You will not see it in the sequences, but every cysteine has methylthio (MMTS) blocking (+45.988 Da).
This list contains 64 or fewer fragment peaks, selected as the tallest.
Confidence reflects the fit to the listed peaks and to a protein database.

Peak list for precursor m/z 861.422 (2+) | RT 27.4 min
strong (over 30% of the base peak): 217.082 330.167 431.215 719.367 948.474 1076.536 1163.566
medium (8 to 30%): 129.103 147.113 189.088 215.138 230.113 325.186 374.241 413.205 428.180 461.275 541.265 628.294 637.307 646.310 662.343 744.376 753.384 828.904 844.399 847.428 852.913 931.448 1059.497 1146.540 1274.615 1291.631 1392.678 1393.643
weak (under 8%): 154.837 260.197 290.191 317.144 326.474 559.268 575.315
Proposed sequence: SELTQSQTQGSNSNLK
Confidence: 99%
Competing matches: none close
Modified residues: none | Chemical formula: C68H116N22O30 | Explained intensity: 90% | Backbone bonds with an ion: 14 of 15
Identified fragments: y1 +K at 147.113, y2 +L at 260.197, y3 +N at 374.241, y4 +S at 461.275, y5 +N at 575.315, y6 +S at 662.343, y7 +G at 719.367, y8 +Q at 847.428, y9 +T at 948.474, y10 +Q at 1076.536, y11 +S at 1163.566, y12 +Q at 1291.631, y13 +T at 1392.678, y14²⁺ +L at 753.384, b2 +SE at 217.082, b3 +L at 330.167, b4 +T at 431.215, b5 +Q at 559.268, b6 +S at 646.310, y1-H2O at 129.103, y9-NH3 at 931.448, y10-NH3 at 1059.497, y11-NH3 at 1146.540, y12-NH3 at 1274.615, y12-H2O²⁺ at 637.307, y14-H2O²⁺ at 744.376, b4-H2O at 413.205, b5-H2O at 541.265, b6-H2O at 628.294, a2 at 189.088, prec-NH3²⁺ at 852.913, internal LT at 215.138, internal TQ at 230.113, internal TQS at 317.144

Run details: Organism of origin: Rattus norvegicus. Digestion was done with trypsin. Peptides were fragmented with HCD and the spectra were recorded on Orbitrap Exploris 480.